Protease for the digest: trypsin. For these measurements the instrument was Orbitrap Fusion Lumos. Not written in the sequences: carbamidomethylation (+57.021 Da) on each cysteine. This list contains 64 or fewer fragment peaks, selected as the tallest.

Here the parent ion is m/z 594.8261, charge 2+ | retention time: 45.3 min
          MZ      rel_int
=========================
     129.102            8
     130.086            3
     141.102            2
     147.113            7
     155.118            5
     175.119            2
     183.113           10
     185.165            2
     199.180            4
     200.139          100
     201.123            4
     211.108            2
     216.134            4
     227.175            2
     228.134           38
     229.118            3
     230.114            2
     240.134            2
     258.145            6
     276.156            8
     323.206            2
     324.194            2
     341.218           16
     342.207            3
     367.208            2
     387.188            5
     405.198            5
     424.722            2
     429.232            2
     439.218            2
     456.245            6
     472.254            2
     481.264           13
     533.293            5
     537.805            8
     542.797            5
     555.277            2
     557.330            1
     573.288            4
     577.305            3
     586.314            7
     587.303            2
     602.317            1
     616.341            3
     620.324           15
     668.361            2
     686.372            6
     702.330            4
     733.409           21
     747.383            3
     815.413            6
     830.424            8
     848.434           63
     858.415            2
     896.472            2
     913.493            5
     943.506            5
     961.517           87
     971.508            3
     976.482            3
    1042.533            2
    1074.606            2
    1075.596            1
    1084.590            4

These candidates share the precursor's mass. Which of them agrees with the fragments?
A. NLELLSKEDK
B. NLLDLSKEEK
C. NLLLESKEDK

NLLDLSKEEK, choice B.

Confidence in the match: 0.99
Labelled peaks: 147.113 -> y1; 276.156 -> y2; 405.198 -> y3; 533.293 -> y4; 620.324 -> y5; 733.409 -> y6; 367.208 -> y6^2; 848.434 -> y7; 424.722 -> y7^2; 961.517 -> y8; 481.264 -> y8^2; 1074.606 -> y9; 537.805 -> y9^2; 228.134 -> b2; 341.218 -> b3; 456.245 -> b4; 913.493 -> b8; 1042.533 -> b9; 129.102 -> y1-H2O; 130.086 -> y1-NH3; 258.145 -> y2-H2O; 387.188 -> y3-H2O; 602.317 -> y5-H2O; 830.424 -> y7-H2O; 943.506 -> y8-H2O; 472.254 -> y8-H2O^2; 211.108 -> b2-NH3; 323.206 -> b3-H2O; 324.194 -> b3-NH3; 439.218 -> b4-NH3; 896.472 -> b8-NH3; 200.139 -> a2; 586.314 -> prec-NH3^2; 183.113 -> internal LS-H2O; 199.180 -> internal LL-CO; 201.123 -> internal LS; 216.134 -> internal SK; 227.175 -> internal LL; 229.118 -> internal LD; 429.232 -> internal LDLS